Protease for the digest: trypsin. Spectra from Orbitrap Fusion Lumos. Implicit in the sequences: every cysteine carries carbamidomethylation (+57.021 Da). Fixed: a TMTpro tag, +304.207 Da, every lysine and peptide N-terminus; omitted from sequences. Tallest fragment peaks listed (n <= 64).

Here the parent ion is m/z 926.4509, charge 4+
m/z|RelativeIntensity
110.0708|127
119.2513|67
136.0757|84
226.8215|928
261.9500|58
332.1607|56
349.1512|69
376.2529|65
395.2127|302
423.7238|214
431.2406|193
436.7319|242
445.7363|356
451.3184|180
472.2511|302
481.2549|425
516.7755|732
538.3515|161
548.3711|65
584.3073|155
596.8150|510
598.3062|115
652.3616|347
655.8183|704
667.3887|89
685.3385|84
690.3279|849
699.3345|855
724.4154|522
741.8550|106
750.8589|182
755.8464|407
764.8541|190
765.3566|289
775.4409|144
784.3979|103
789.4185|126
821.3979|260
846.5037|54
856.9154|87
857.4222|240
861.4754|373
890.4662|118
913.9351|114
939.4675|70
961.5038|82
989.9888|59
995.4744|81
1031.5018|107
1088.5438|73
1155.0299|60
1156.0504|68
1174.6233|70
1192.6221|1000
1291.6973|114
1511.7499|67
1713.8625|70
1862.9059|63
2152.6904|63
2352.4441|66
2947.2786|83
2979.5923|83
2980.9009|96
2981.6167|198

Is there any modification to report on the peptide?
Negative.

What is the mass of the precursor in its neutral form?
Take the m/z, subtract 1.00728, multiply what remains by 4, and you get 3701.774 Da.

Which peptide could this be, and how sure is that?
#1 AFEHTAAYDSMIANYFGSMVPAYHGESK (very strong)

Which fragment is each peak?
110.0708 immonium H | 136.0757 immonium Y | 332.1607 int SMI | 349.1512 int ANY | 376.2529 b_1 | 395.2127 b_4++ | 431.2406 y_5++ | 436.7319 b_5-H2O++ | 445.7363 b_5++ | 451.3184 y_1 | 472.2511 b_6-H2O++ | 481.2549 b_6++ | 516.7755 b_7++ | 538.3515 y_2 | 596.8150 y_8++ | 598.3062 b_8++ | 652.3616 b_3 | 655.8183 b_9++ | 667.3887 y_3 | 690.3279 b_10-H2O++ | 699.3345 b_10++ | 724.4154 y_4 | 755.8464 b_11-H2O++ | 764.8541 b_11++ | 765.3566 b_11++ isotope | 789.4185 b_4 | 821.3979 b_12++ | 856.9154 b_13++ | 857.4222 y_13++ | 861.4754 y_5 | 890.4662 b_5 | 913.9351 b_14++ | 961.5038 b_6 | 995.4744 b_15++ | 1031.5018 y_16++ | 1174.6233 y_8-H2O | 1192.6221 y_8 | 1291.6973 y_9 | 1713.8625 y_13